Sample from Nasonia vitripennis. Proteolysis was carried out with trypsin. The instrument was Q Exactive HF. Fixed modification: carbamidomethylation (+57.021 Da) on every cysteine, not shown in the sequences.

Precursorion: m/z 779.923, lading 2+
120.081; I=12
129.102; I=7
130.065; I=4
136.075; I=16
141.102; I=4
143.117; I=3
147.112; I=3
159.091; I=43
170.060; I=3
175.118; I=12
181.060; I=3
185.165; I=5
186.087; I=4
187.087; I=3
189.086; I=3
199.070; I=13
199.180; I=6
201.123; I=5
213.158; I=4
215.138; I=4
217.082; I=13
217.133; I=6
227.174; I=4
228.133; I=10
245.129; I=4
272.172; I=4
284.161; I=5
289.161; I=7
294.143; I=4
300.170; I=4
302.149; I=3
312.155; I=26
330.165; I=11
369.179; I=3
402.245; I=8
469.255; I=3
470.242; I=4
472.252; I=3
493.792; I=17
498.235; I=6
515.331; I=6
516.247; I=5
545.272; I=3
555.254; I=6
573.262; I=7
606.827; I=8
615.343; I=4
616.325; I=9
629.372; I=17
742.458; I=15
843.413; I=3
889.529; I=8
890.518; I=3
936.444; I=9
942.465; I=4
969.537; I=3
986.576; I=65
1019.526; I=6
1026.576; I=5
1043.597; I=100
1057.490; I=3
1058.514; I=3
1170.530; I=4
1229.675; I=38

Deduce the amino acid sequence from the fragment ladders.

Precursor: m/z 779.923; charge: 2+; neutral mass: 1557.831 Da.

The y ladder begins at 19.018 (water plus a proton) and is read from the C-terminus:
y1 175.118: +156.100 = R
y2 289.161: +114.043 = N
y3 402.245: +113.084 = L/I
y4 515.331: +113.086 = L/I
y5 629.372: +114.041 = N
y6 742.458: +113.086 = L/I
y7 889.529: +147.071 = F
y8 986.576: +97.047 = P
y9 1043.597: +57.021 = G
y10 1229.675: +186.078 = W
MH+ minus the last y ion: 329.16 = a stretch of undetermined residues

The b ladder begins at 1.007 (a proton) and is read from the N-terminus:
b2 217.082: +216.075 = a gap, perhaps D + T, or E + S
b3 330.165: +113.083 = L/I
b4 516.247: +186.082 = W
b5 573.262: +57.015 = G

Reading, N- to C-terminus: [216.075 Da]LWGPFLNLLNR (unresolved stretches are given as masses). I and L are not distinguished.

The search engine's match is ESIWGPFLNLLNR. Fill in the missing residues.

216.075 Da is ES, whose residues add up to 216.075.
Whole peptide: calculated 1557.830 Da, measured 1557.831.

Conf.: 99%
Peak assignments:
ion	m/z
y1	175.118
y2	289.161
y3	402.245
y4	515.331
y5	629.372
y6	742.458
y7	889.529
y8	986.576
y8 2+	493.792
y9	1043.597
y10	1229.675
y10 2+	615.343
b2	217.082
b3	330.165
b4	516.247
b5	573.262
y9-NH3	1026.576
y10-NH3 2+	606.827
b2-H2O	199.070
b3-H2O	312.155
b4-H2O	498.235
b5-H2O	555.254
a2	189.086
a5	545.272
LL-CO internal	199.180
SI internal	201.123
PF-CO internal	217.133
LL internal	227.174
LN internal	228.133
PF internal	245.129
IW internal	300.170
GPF internal	302.149
PFLN internal	472.252
Imm-F	120.081
Imm-W	159.091